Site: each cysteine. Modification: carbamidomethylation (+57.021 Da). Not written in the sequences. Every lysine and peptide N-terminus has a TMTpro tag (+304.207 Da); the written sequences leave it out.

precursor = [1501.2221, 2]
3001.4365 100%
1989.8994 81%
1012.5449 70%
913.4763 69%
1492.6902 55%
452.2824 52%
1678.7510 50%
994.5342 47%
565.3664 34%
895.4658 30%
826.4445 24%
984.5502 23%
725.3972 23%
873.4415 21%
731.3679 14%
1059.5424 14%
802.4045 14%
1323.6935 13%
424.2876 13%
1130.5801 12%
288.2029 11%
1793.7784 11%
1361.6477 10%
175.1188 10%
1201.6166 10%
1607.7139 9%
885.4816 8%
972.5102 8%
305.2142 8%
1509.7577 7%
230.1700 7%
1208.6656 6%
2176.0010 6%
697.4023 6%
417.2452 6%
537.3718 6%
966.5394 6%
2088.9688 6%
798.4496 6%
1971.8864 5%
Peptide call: FICTSVPVDADMCAASVAAGGAEELR, probability 99%
Modifications: only the fixed ones; Calculated monoisotopic mass: 3000.4316 Da; Precursor error: -0.6 ppm; Explained intensity: 99%; Taxon: Rattus norvegicus; Order taken from the database: P7-V8, G20-E23
Explained peaks:
* 175.12 = y(1)
* 288.20 = y(2)
* 305.21 = whole tag
* 417.25 = y(3)
* 424.29 = a(1)
* 452.28 = b(1)
* 537.37 = a(2)
* 565.37 = b(2)
* 697.40 = a(3)
* 725.40 = b(3)
* 731.37 = y(7)
* 798.45 = a(4)
* 802.40 = y(8)
* 826.44 = b(4)
* 873.44 = y(9)
* 885.48 = a(5)
* 895.47 = b(5)-H2O
* 913.48 = b(5)
* 972.51 = y(10)
* 984.55 = a(6)
* 994.53 = b(6)-H2O
* 1012.54 = b(6)
* 1059.54 = y(11)
* 1130.58 = y(12)
* 1201.62 = y(13)
* 1208.67 = b(8)
* 1323.69 = b(9)
* 1361.65 = y(14)
* 1492.69 = y(15)
* 1509.76 = b(11)
* 1607.71 = y(16)
* 1678.75 = y(17)
* 1793.78 = y(18)
* 1971.89 = y(20)-H2O
* 1989.90 = y(20)
* 2088.97 = y(21)
* 2176.00 = y(22)
* 3001.44 = p

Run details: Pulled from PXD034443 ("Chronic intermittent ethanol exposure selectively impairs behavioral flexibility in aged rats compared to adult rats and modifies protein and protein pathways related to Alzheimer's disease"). Biological source: Rattus norvegicus. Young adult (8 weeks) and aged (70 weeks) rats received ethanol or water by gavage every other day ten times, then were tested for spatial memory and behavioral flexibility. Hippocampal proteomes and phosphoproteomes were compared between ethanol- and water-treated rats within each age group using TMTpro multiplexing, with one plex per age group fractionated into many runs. Sample conditions: material: hippocampus; time: young adult (8 weeks old at start); tmt mix: ethanol gavage and water gavage rats; fraction: 23. Proteolysis: trypsin. For these measurements the instrument was Q Exactive HF.